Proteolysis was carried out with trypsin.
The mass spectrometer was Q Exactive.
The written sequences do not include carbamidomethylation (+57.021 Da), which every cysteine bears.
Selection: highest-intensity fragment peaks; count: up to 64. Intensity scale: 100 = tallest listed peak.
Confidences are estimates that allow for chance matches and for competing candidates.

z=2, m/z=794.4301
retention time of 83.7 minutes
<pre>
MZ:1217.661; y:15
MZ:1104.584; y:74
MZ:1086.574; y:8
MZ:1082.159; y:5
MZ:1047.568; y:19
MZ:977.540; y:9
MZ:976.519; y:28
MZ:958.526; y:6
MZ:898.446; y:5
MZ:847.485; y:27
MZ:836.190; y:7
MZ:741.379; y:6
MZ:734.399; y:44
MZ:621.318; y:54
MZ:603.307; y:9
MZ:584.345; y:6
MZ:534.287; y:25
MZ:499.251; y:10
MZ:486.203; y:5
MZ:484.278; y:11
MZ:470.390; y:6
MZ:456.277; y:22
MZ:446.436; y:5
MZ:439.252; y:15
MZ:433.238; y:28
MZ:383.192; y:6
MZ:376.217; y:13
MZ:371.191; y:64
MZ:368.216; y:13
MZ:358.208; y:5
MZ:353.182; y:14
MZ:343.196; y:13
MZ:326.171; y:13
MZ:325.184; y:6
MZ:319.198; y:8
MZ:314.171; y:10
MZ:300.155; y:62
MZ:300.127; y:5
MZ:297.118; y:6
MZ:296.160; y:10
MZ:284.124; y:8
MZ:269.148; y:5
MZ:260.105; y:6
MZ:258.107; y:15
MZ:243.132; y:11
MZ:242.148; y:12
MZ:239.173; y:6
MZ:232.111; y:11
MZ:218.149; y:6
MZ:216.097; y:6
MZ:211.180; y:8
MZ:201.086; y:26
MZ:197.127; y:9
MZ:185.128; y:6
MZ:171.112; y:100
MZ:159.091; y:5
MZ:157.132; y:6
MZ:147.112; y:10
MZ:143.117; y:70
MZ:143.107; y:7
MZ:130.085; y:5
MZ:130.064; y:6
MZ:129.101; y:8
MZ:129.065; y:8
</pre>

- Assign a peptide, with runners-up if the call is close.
  1. GLEALGAEILSTGGTAK, 0.99

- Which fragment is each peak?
  147.112 = y1 +K, 218.149 = y2 +A, 319.198 = y3 +T, 376.217 = y4 +G, 433.238 = y5 +G, 534.287 = y6 +T, 621.318 = y7 +S, 734.399 = y8 +L, 847.485 = y9 +I, 976.519 = y10 +E, 1047.568 = y11 +A, 1104.584 = y12 +G, 1217.661 = y13 +L, 171.112 = b2 +GL, 300.155 = b3 +E, 371.191 = b4 +A, 484.278 = b5 +L, 741.379 = b8 +GAE, 129.101 = y1-H2O, 130.085 = y1-NH3, 358.208 = y4-H2O, 603.307 = y7-H2O, 958.526 = y10-H2O, 1086.574 = y12-H2O, 353.182 = b4-H2O, 143.117 = a2, 343.196 = a4, 456.277 = a5, 129.065 = internal GA, 157.132 = internal AL-CO, 185.128 = internal AL, 201.086 = internal EA, 216.097 = internal TGG, 242.148 = internal ALG, 243.132 = internal LE, 258.107 = internal GAE, 296.160 = internal LEA-H2O, 314.171 = internal LEA

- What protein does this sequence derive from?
  Bifunctional purine biosynthesis protein PurH (purH, A0A0K2GBZ2), residues 23 to 39.